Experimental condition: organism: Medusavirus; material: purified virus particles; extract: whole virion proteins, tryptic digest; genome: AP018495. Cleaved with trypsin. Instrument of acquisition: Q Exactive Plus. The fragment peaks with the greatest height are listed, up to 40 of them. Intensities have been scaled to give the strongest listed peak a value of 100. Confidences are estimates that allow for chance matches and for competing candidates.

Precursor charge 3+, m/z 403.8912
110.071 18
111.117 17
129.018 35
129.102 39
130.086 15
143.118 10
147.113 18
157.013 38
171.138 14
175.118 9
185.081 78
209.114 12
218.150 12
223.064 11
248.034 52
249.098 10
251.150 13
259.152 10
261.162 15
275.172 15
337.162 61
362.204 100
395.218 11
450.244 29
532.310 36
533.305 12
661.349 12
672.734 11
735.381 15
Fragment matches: 147.113 y1 | 218.150 y2 | 275.172 y3 | 362.204 y4 | 532.310 y6 | 661.349 y7 | 337.162 b3 | 450.244 b4 | 735.381 b7 | 129.102 y1-H2O | 130.086 y1-NH3 | 251.150 int. HI | 110.071 H immonium
Best hit: AQHIVEGISGAK
Est. probability: 0.99
Other possibilities: nothing close
Mass error: +0.4 ppm
Intensity explained: 53%
Precursor neutral mass: 1208.652 Da